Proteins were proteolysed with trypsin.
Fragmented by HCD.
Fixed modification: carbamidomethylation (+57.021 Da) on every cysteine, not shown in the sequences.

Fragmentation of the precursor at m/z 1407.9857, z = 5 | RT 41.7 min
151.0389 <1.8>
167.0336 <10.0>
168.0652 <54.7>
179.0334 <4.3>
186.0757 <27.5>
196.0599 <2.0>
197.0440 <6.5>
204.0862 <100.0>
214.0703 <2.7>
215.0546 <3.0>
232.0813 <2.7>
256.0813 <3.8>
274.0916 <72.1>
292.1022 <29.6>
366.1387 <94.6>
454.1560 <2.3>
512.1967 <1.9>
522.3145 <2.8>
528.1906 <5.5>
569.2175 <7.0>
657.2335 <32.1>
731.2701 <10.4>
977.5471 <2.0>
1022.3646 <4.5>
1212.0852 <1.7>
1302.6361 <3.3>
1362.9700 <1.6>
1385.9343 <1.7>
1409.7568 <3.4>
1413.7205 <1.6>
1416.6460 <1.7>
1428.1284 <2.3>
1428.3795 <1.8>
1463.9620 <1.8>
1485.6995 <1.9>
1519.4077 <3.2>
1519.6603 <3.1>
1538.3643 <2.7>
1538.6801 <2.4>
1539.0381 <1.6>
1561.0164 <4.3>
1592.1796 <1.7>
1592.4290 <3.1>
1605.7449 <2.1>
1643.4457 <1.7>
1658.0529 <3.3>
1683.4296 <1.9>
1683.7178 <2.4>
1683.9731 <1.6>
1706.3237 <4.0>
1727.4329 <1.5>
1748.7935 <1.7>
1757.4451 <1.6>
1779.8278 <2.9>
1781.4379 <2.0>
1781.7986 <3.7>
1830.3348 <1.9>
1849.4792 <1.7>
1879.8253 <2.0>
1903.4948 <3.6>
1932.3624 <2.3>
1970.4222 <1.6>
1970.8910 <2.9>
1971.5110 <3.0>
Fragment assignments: no assignments
Proposed sequence: no reliable match